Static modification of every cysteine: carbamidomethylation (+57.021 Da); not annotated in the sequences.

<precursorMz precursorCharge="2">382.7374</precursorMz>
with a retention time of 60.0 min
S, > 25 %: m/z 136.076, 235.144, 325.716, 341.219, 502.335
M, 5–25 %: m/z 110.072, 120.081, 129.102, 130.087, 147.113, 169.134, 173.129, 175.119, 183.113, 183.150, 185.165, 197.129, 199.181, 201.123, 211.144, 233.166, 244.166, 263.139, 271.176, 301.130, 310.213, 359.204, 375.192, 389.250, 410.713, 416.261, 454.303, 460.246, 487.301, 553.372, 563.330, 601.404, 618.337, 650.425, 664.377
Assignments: 147.113 -> y1, 244.166 -> y2, 341.219 -> y3, 454.303 -> y4, 197.129 -> b2, 129.102 -> y1-H2O, 130.087 -> y1-NH3, 169.134 -> a2
Rank 1: VPNLPPK
Probability correct: 0.95
Chemical formula: C36H61N9O9 | Monoisotopic mass: 763.4592 Da | Intensity explained: 19% | Bonds covered: 5 of 6 | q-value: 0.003 | Protein: Thrombospondin-type laminin G domain and EAR repeat-containing protein (Tspear, J3S6Y1) | Residues: 96-102

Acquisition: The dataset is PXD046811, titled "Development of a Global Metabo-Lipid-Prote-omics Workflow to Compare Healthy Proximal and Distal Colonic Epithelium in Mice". Taxonomy: Mus musculus. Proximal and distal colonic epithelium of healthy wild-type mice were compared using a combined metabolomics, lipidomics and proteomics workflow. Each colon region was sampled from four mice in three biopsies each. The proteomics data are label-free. Experimental condition: genotype: wild type; health: healthy. Proteolytic enzyme: trypsin. Mass spectrometer Q Exactive HF-X, fragmentation HCD.